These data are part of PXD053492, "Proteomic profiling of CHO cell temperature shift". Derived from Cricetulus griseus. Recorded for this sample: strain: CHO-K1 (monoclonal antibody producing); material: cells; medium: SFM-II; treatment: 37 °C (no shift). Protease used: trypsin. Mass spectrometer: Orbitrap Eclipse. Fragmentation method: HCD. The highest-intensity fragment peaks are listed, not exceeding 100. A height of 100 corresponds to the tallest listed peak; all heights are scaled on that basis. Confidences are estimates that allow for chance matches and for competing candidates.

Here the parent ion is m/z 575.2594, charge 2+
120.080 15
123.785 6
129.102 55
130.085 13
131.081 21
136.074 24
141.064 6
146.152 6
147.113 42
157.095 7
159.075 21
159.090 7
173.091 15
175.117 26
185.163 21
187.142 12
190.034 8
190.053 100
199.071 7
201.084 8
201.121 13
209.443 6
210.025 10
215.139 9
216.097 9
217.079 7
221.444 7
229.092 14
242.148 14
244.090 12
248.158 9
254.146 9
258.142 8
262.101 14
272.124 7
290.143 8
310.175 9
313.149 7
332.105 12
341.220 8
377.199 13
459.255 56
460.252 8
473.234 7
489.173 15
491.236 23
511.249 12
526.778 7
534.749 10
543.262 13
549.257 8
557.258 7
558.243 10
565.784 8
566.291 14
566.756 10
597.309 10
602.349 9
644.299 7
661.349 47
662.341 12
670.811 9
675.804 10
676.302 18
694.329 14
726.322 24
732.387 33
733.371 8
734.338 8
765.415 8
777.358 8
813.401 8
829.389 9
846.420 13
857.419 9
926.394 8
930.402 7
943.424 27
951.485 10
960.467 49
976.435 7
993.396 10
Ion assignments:
- 190.05: b1
- 129.10: y1-H2O
- 960.47: y9
- 661.35: y6
- 147.11: y1
- 732.39: y7
- 489.17: b4
- 242.15: int(AGL)
- 543.26: precursor-CH4SO^2
- 130.09: y1-NH3
- 846.42: y8
- 377.20: y3
- 566.76: precursor-NH3^2
- 829.39: y8-NH3
- 258.14: y2-H2O
- 473.23: y4-H2O
Rank 1: (+42.01)-M(+15.99)NNAGLNTEK (0.99)
PTMs: acetylation on the N-terminus and oxidation on M1 | Elemental formula: C45H76N14O19S | Error: -7.8 ppm | Backbone bonds with an ion: 6 of 9 | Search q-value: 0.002 | Precursor neutral mass: 1148.504 Da | Residues whose order the peaks leave open: G5-N7, T8-E9